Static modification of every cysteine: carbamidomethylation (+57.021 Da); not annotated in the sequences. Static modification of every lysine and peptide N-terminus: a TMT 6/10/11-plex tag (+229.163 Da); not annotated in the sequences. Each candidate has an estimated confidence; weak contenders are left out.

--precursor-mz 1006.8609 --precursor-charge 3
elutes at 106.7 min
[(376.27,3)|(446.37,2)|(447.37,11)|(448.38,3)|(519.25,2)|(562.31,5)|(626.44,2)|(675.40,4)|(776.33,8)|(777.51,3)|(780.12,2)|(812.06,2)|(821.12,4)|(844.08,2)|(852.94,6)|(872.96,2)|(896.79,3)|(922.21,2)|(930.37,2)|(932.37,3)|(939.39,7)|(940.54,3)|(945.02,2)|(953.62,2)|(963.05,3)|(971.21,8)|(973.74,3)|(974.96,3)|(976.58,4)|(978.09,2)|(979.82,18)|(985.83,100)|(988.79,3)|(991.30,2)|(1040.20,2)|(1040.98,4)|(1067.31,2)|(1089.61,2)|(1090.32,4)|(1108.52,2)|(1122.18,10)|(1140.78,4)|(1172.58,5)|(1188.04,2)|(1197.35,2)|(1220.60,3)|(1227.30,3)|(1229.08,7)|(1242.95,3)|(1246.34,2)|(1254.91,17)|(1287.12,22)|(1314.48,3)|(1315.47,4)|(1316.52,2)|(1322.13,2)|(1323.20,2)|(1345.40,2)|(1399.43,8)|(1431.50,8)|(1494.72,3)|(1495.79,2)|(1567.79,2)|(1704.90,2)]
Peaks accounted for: {"1287.12": "b21^2+", "447.37": "y2", "1122.18": "b18^2+", "776.33": "y5", "939.39": "y6", "1229.08": "b20^2+", "562.31": "y3", "1172.58": "b19^2+", "976.58": "b16^2+", "675.40": "y4", "940.54": "y6 13C", "1314.48": "y9", "1242.95": "y20^2+", "376.27": "y1", "777.51": "y5 13C", "448.38": "y2 13C", "896.79": "b15^2+", "1704.90": "b14", "1089.61": "b8"}
Proposed sequence: GM[+15.9949]TRPLSTLISSSQSCQYTLDAK, 99%
Formula: C122[13C]8H218N32[15N]2O43S2 | Error: +1.4 ppm | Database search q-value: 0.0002 | Order not fixed by the main ion series: G1-T3, R4-T8, L9-Q14

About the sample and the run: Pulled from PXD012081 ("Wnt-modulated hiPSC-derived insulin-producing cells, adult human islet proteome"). Sample from Homo sapiens. The sample: run type: fraction series; material: hiPSC-derived pancreatic endocrine cells and adult pancreatic islets (mixed in TMT pool); extract: basic pH reversed-phase peptide fraction. Digestion protease: trypsin. Note that the data were acquired on Orbitrap Fusion with CID fragmentation. Expect fragment mass errors of up to 0.5 m/z.